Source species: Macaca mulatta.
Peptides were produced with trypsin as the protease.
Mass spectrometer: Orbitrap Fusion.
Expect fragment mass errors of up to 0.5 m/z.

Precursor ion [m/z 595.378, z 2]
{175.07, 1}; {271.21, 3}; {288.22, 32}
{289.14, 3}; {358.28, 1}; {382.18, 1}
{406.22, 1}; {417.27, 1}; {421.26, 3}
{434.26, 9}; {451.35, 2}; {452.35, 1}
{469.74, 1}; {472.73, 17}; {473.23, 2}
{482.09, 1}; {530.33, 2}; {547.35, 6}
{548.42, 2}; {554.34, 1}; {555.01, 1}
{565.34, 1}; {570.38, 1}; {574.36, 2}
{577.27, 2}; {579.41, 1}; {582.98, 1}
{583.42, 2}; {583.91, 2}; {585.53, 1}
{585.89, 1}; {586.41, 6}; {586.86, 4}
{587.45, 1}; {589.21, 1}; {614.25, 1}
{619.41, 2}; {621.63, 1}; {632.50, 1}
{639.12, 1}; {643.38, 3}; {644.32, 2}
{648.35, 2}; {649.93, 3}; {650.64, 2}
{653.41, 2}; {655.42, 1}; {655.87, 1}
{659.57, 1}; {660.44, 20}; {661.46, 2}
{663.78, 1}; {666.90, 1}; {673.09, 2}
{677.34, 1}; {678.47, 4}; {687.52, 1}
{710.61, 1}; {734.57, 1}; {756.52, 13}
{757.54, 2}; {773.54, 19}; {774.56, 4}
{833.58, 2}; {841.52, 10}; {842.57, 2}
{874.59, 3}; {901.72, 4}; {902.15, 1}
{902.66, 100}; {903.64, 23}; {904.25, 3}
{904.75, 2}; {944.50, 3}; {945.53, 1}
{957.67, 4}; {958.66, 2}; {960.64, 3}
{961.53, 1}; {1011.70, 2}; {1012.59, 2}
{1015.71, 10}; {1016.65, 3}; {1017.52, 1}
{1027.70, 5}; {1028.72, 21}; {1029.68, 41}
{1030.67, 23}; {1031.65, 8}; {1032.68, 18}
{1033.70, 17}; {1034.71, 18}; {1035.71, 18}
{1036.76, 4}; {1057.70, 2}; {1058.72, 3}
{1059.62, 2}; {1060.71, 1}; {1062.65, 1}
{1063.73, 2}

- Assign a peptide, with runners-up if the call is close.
  [TMTpro]-ELLLELR
Confidence: 99%

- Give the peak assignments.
  271.21 (y2-NH3), 288.22 (y2), 434.26 (b1), 530.33 (y4), 547.35 (b2), 548.42 (b2 iso1), 586.41 (p-H2O^2), 660.44 (b3), 661.46 (b3 iso1), 756.52 (y6), 757.54 (y6 iso1), 773.54 (b4), 774.56 (b4 iso1), 874.59 (a5), 902.66 (b5), 903.64 (b5 iso1), 1015.71 (b6), 1016.65 (b6 iso1)

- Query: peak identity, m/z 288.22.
  Peak at m/z 288.22, assigned y2: the last 2 residues (LR), charge 1+.

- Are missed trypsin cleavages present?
  There are none.